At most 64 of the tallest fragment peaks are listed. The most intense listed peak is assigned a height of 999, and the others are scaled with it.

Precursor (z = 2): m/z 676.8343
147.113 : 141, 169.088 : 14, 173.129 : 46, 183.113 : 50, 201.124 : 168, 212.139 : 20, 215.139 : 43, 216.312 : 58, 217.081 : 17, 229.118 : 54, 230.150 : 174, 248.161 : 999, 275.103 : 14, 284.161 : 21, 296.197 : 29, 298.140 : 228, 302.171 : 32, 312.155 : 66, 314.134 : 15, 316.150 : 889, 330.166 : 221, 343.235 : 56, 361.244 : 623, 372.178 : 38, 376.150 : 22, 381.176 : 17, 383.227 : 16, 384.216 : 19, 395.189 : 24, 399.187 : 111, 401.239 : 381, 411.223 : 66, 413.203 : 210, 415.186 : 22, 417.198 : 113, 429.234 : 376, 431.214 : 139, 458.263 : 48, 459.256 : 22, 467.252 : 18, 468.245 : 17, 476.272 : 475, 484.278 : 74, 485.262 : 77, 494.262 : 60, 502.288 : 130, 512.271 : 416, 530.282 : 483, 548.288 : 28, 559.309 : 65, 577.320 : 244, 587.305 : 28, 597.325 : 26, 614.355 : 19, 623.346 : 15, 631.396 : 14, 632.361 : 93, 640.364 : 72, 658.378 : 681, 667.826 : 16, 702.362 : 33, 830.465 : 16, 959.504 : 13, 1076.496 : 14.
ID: [Acetyl]-SYTEKPDEITK
ID confidence: fairly high, 95%
Elemental formula: C59H93N13O23 | Calculated mass: 1351.6507 Da | Explained intensity: 24% | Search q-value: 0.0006 | Protein's organism: Bos taurus
Identified fragments:
y2	248.161
y3	361.244
y2-H2O	230.150
y1	147.113
y3-H2O	343.235
y6	702.362
y5-H2O	587.305
b3-H2O	376.150
y7	830.465
precursor-H2O 2+	667.826
b2-H2O	275.103
y8	959.504

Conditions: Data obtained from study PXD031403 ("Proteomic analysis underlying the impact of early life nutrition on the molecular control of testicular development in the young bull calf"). Sample species: Bos taurus. Experimental condition: material: testes parenchyma. Proteins were cut into peptides with trypsin. Data were collected with HCD fragmentation on Q Exactive.